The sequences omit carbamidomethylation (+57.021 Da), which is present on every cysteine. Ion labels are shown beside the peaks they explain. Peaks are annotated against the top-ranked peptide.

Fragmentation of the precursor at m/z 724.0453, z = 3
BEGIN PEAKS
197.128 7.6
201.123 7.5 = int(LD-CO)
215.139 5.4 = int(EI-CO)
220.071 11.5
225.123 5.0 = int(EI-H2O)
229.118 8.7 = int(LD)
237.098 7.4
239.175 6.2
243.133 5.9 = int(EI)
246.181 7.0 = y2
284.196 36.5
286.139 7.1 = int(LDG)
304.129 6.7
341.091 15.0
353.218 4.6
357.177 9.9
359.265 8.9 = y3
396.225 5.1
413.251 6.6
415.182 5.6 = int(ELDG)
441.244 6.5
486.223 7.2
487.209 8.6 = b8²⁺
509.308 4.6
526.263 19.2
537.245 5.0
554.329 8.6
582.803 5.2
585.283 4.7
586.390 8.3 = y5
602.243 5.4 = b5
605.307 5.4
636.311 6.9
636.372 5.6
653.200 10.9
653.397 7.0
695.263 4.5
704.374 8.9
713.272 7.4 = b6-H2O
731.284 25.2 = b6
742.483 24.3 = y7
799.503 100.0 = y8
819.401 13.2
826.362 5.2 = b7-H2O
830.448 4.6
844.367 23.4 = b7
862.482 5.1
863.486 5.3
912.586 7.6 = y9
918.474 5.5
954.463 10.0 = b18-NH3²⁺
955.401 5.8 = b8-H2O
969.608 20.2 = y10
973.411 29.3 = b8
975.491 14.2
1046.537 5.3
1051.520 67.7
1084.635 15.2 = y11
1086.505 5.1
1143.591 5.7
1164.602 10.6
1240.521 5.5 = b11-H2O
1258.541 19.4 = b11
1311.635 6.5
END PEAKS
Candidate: NDKDEEIELDGIGGVNILVK
Posterior probability: 0.99
PTMs: none
Calculated mass: 2169.1165 Da
Mass error: -1.1 ppm
Intensity explained: 50%
Bonds covered: 12 of 19
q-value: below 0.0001
Source protein: Uncharacterized protein (CTHT_0063550, G0SEF4)
Location: 318-337
Organism: Chaetomium thermophilum
Neutral mass: 2169.114 Da
Residues the ladder does not order: N1-E5, G14-V15, N16-I17, V19-K20

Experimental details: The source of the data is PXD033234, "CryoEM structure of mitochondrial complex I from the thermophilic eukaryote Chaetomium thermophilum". This one is from Thermochaetoides thermophila. Experimental condition: material: purified mitochondrial complex I. For digestion, trypsin was used. Mass spectrometer Orbitrap Fusion Lumos, fragmentation HCD.